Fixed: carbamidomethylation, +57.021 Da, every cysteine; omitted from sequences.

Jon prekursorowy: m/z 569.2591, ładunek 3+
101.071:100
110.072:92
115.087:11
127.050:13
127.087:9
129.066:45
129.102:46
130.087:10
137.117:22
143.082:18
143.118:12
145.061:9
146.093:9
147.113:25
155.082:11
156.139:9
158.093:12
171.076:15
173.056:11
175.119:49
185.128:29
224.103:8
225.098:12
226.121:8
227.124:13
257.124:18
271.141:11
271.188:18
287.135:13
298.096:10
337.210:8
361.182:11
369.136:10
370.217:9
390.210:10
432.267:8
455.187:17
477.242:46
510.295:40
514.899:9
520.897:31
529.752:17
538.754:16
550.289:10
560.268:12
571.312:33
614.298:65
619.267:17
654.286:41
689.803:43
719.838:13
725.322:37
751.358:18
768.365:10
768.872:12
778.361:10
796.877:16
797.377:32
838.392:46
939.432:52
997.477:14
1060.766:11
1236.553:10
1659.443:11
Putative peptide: GAQAAACHTSHHSAGSR
Estimated confidence: 99%
Modifications: only the fixed ones
Molecular formula: C66H104N28O24S
Precursor error: +3.3 ppm
Matched intensity: 57%
Bonds covered: 12 of 16
Labelled peaks:
101.071:100 (a_2)
110.072:92 (immonium H)
115.087:11 (int. AA-CO)
127.050:13 (int. GS-H2O)
127.087:9 (unassigned)
129.066:45 (b_2)
129.102:46 (unassigned)
130.087:10 (unassigned)
137.117:22 (unassigned)
143.082:18 (int. AA)
143.118:12 (unassigned)
145.061:9 (int. GS)
146.093:9 (unassigned)
147.113:25 (unassigned)
155.082:11 (unassigned)
156.139:9 (unassigned)
158.093:12 (y_1-NH3)
171.076:15 (unassigned)
173.056:11 (unassigned)
175.119:49 (y_1)
185.128:29 (unassigned)
224.103:8 (unassigned)
225.098:12 (int. SH)
226.121:8 (unassigned)
227.124:13 (unassigned)
257.124:18 (b_3)
271.141:11 (int. AQA)
271.188:18 (unassigned)
287.135:13 (unassigned)
298.096:10 (int. CH)
337.210:8 (unassigned)
361.182:11 (unassigned)
369.136:10 (int. ACH)
370.217:9 (unassigned)
390.210:10 (y_4)
432.267:8 (unassigned)
455.187:17 (unassigned)
477.242:46 (y_5)
510.295:40 (unassigned)
514.899:9 (unassigned)
520.897:31 (unassigned)
529.752:17 (y_10-H2O++)
538.754:16 (y_10++)
550.289:10 (unassigned)
560.268:12 (unassigned)
571.312:33 (unassigned)
614.298:65 (y_6)
619.267:17 (unassigned)
654.286:41 (y_12++)
689.803:43 (y_13++)
719.838:13 (unassigned)
725.322:37 (y_14++)
751.358:18 (y_7)
768.365:10 (unassigned)
768.872:12 (unassigned)
778.361:10 (unassigned)
796.877:16 (unassigned)
797.377:32 (unassigned)
838.392:46 (y_8)
939.432:52 (y_9)
997.477:14 (unassigned)
1060.766:11 (unassigned)
1236.553:10 (unassigned)
1659.443:11 (unassigned)

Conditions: The sample was obtained from Homo sapiens. Experimental condition: material: breast tumour tissue (FFPE) spiked with super-SILAC mix. The proteins were cleaved with trypsin. Fragment ions were generated by HCD.